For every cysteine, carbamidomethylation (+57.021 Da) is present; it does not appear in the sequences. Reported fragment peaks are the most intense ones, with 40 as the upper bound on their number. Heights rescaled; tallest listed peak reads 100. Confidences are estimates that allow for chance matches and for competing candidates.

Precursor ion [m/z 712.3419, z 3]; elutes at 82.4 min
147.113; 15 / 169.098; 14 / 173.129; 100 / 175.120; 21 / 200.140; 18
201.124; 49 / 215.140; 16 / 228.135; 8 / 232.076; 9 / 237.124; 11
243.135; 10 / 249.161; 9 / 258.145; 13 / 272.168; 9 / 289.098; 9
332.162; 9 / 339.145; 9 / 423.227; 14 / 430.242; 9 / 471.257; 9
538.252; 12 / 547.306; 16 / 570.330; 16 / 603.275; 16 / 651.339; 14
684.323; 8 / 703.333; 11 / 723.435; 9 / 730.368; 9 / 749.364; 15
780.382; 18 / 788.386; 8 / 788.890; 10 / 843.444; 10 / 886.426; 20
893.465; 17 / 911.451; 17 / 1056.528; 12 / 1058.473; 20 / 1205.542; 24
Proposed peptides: {"SLACQGLSIFGDHSDVMAAR": "90%"}
Mods: only the fixed ones
Precursor error: +4.8 ppm
Explained intensity: 53%
Backbone bonds with an ion: 9 of 19
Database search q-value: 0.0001
Source protein: Pyruvate:ferredoxin (Flavodoxin) oxidoreductase (nifJ, Q1Q552)
Protein's organism: Kuenenia stuttgartiensis
Observed mass: 2134.004 Da
Residues the ladder does not order: S1-L2, A3-Q5, G6-L7, S8-I9, G11-D12, S14-D15, V16-A19
Labelled peaks: 173.129 [a2], 175.120 [y1], 201.124 [b2], 232.076 [int. AC], 258.145 [int. GLS], 289.098 [int. CQ], 547.306 [y5], 603.275 [y11^2], 703.333 [y13^2], 749.364 [y7], 788.386 [y15^2], 788.890 [y15^2 iso1], 886.426 [y8], 1058.473 [y10], 1205.542 [y11]
Further peaks fit a co-eluting peptide: NIKDVPDEPAYIEIDFEK (3+), giving 147.113 [y1], 228.135 [b2], 423.227 [y3], 471.257 [b4], 538.252 [y4], 570.330 [b5], 651.339 [y5], 780.382 [y6], 893.465 [y7], 911.451 [b8], 1056.528 [y8]

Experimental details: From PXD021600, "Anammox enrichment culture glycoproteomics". The study's record names Candidatus Kuenenia stuttgartensis and Candidatus Brocadia sapporoensis. Sample conditions: material: enrichment culture biomass. Digestion enzyme: trypsin. Fragmentation: HCD; instrument: Q Exactive.